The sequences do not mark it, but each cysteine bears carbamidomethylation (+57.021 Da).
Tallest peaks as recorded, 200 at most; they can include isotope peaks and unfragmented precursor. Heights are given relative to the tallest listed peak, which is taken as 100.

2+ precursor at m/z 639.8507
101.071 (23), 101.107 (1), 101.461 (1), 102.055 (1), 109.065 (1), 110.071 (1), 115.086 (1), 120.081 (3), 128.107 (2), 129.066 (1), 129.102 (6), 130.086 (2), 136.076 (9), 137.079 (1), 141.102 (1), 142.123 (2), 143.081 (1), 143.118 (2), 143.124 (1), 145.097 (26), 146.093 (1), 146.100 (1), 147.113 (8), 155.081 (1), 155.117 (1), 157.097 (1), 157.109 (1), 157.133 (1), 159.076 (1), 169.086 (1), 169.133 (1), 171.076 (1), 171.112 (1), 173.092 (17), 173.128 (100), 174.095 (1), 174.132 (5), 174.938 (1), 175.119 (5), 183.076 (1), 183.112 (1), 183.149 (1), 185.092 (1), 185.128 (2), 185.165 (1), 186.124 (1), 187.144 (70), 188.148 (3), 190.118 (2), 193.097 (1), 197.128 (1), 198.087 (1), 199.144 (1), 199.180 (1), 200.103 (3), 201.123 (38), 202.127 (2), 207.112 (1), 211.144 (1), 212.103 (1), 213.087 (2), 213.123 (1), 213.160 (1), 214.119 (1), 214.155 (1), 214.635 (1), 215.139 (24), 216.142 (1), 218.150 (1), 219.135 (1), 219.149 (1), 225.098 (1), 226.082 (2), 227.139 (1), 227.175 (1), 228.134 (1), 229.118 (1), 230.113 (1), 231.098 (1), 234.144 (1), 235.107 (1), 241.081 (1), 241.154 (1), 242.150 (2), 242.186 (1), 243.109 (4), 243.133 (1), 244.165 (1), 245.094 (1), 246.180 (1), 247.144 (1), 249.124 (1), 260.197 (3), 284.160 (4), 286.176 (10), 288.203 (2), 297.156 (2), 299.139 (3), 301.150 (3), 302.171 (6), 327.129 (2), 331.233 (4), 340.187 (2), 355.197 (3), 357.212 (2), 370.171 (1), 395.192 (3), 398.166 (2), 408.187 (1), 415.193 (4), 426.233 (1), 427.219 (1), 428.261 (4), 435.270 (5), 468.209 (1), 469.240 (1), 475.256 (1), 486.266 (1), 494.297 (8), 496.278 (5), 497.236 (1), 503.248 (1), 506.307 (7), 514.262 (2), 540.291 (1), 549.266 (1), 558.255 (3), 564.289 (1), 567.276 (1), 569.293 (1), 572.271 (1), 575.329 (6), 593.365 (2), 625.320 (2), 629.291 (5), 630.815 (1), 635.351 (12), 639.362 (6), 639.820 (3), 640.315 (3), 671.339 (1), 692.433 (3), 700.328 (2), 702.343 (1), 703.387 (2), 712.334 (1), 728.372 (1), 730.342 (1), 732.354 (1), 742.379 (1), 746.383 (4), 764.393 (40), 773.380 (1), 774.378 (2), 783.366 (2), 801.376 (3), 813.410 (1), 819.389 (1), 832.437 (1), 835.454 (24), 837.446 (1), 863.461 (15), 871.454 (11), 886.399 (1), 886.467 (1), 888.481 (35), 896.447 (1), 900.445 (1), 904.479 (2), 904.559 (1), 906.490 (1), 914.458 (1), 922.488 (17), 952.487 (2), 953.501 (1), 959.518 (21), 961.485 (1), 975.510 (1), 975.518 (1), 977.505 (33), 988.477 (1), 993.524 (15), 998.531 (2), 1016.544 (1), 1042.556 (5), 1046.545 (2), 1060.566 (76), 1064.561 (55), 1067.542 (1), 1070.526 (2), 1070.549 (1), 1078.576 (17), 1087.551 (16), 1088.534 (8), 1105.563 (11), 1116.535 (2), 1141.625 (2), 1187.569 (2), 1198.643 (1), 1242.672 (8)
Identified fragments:
a2	187.144
y10	1064.561
b2	215.139
y7	835.454
y8	922.488
y9	993.524
b3	286.176
imm Y	136.076
y1	147.113
y1-H2O	129.102
y4	496.278
a2 iso1	188.148
y1-NH3	130.086
internal PLE	340.187
y8-H2O	904.479
y5	625.320
b4	357.212
y10-H2O	1046.545
internal AAS	230.113
imm E	102.055
internal PLEY	503.248
b2 iso1	216.142
internal SPLE	427.219
b2-H2O	197.128
y9-H2O	975.510
internal AAS-H2O	212.103
b5-H2O	426.233
imm Y iso1	137.079
y2	246.180
imm K	101.107
Proposed peptides:
* TIAASPLEYSVK [firm]
Theoretical neutral mass: 1277.6867 Da | Precursor error: +0.1 ppm | Intensity explained: 27% | Bonds covered: 8 of 11 | Observed mass: 1277.687 Da | Stretches of unproven order: T1-I2, P6-L7, Y9-S10

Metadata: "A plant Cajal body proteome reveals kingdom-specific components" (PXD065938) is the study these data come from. Sample species: Nicotiana benthamiana. Sample details: material: leaf nuclear fractions and isolated Cajal bodies; extract: fluorescence-activated sorted nuclei and particles, crosslink reversed; method: label-free, Orbitrap Exploris 480, top20 HCD; pooled peak list. Digestion of the proteins employed trypsin. Multiply charged fragments may be listed at their singly charged m/z, since the data were charge-deconvoluted.